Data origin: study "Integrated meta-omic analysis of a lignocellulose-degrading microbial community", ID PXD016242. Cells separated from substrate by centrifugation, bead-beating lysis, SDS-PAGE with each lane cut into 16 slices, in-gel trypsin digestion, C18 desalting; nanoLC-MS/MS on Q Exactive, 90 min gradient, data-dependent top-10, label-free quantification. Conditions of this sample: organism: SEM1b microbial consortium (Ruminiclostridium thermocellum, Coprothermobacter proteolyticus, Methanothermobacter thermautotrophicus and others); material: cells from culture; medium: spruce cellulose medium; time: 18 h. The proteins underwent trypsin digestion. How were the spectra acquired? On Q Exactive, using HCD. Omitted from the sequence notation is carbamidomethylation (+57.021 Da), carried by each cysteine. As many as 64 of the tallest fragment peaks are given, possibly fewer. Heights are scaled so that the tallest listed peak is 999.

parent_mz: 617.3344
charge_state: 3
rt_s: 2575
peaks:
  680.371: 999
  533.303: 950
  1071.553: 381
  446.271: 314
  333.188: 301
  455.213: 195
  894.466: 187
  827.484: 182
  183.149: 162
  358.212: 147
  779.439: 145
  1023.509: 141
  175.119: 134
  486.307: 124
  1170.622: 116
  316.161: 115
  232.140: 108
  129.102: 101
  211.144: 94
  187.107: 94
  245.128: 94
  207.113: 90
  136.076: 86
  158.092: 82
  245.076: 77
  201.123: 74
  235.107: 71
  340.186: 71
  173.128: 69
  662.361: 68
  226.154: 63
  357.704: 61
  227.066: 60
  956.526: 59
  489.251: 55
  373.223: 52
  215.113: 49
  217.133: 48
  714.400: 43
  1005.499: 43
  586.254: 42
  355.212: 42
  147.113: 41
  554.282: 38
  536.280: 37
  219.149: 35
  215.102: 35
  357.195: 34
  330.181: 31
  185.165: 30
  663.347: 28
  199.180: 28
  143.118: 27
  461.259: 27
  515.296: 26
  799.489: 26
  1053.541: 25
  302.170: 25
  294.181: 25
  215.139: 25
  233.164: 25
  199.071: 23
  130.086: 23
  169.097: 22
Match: KPFLMPIEDVFSITGR (confidence 99%)
Calculated mass: 1848.9808 Da; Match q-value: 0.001; Precursor neutral mass: 1848.981 Da; Peptide ends: one end was not made by the enzyme; Residues whose order the peaks leave open: K1-P2, M5-P6
Explained peaks: y1 (175.12), y2 (232.14), y3 (333.19), y4 (446.27), y5 (533.30), y6 (680.37), y7 (779.44), y8 (894.47), y9 (1023.51), b2 (226.15), b3 (373.22), b4 (486.31), b6 (714.40), b6 2+ (357.70), b7 (827.48), b8 (956.53), b9 (1071.55), b9 2+ (536.28), b10 (1170.62), y1-NH3 (158.09), y2-NH3 (215.11), y3-NH3 (316.16), y5-H2O (515.30), y6-H2O (662.36), y6-NH3 (663.35), y9-H2O (1005.50), b3-H2O (355.21), b9-H2O (1053.54), a7 (799.49), int. SI-CO (173.13), int. PI-CO (183.15), int. DV-CO (187.11), int. SI (201.12), int. FS-CO (207.11), int. PI (211.14), int. DV (215.10), int. IT (215.14), int. PF-CO (217.13), int. ED-H2O (227.07), int. FS (235.11), int. ED (245.08), int. PF (245.13), int. SIT (302.17), int. PIE (340.19), int. PFL (358.21), int. PIED (455.21), int. PFLM (489.25), int. PIEDV (554.28)